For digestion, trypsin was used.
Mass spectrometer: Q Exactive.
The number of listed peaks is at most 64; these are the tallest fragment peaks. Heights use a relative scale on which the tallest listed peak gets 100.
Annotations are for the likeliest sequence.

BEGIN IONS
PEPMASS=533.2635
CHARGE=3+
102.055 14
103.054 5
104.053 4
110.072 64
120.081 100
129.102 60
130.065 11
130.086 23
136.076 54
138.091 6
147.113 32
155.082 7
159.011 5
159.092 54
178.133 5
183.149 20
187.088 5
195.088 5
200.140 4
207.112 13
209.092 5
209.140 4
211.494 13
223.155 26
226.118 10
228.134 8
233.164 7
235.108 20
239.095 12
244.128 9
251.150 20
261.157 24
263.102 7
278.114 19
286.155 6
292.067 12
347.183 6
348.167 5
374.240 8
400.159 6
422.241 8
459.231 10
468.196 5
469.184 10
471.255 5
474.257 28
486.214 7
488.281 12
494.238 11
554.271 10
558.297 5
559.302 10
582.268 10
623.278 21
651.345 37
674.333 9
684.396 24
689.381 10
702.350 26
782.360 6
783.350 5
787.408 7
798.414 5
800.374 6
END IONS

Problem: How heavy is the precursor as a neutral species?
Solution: Using (m/z − 1.00728) × 3, the mass is 1596.769 Da.

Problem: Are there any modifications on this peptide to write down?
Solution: The answer is no.

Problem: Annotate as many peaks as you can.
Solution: 147.11 y1, 261.16 y2, 374.24 y3, 488.28 y4, 651.35 y5, 798.41 y6, 486.21 b4, 800.37 b7, 129.10 y1-18, 130.09 y1-17, 244.13 y2-17, 471.26 y4-17, 468.20 b4-18, 469.18 b4-17, 582.27 b5-17, 348.17 b6-18^2, 782.36 b7-18, 783.35 b7-17, 195.09 int. HG, 200.14 int. IN-28, 207.11 int. SF-28, 228.13 int. IN, 235.11 int. SF, 278.11 int. YN, 110.07 imm. H, 120.08 imm. F, 136.08 imm. Y

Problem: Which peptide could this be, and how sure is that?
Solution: QYHGINSFYNLNK
Confidence: 99%

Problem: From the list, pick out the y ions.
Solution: y1, y2, y3, y4, y5 and y6.

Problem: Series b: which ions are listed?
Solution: b4 and b7.

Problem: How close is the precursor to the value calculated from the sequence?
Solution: Calculation gives m/z 533.2634, hence an error of +0.1 ppm.